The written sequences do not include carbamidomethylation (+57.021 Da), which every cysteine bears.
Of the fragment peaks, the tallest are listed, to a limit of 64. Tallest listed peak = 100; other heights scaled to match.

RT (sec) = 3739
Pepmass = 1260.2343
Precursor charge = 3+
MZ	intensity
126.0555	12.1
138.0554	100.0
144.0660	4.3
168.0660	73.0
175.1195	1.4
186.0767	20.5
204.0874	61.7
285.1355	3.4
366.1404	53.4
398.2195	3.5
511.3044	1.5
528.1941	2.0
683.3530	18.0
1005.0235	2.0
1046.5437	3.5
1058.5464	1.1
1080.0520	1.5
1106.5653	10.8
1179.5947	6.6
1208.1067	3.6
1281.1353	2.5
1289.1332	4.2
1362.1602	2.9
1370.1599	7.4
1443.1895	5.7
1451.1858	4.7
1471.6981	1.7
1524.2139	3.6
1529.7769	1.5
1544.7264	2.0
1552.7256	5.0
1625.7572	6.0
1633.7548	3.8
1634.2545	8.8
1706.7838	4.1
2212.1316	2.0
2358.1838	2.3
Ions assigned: 138.0554 (oxonium HexNAc fragment); 144.0660 (oxonium HexNAc fragment); 168.0660 (oxonium HexNAc-2H2O); 175.1195 (y1); 186.0767 (oxonium HexNAc-H2O); 204.0874 (oxonium HexNAc); 285.1355 (b2); 366.1404 (oxonium HexHexNAc); 398.2195 (b3); 511.3044 (b4); 528.1941 (oxonium Hex2HexNAc); 683.3530 (b6); 1005.0235 (Y0²⁺); 1106.5653 (Y1²⁺); 1179.5947 (Y1+Fuc²⁺); 1208.1067 (Y2²⁺); 1281.1353 (Y2+Fuc²⁺); 1289.1332 (Y3²⁺); 1370.1599 (Y4²⁺); 1451.1858 (Y5²⁺); 2212.1316 (Y1); 2358.1838 (Y1+Fuc)
Candidates:
* FHLLGDPHTKN[Glycan:HexNAc4Hex5Fuc1]CTLSIR as its M+1 isotope: 90%
Formula: C156H253N31O74S | Calculated monoisotopic mass: 3776.6708 Da | Matched intensity: 86% | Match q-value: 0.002 | Protein's organism: Homo sapiens | Neutral mass: 3777.681 Da (M+1 peak)

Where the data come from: The sample was obtained from Homo sapiens. Proteolytic enzyme: trypsin. Which instrument and fragmentation? Q Exactive and HCD.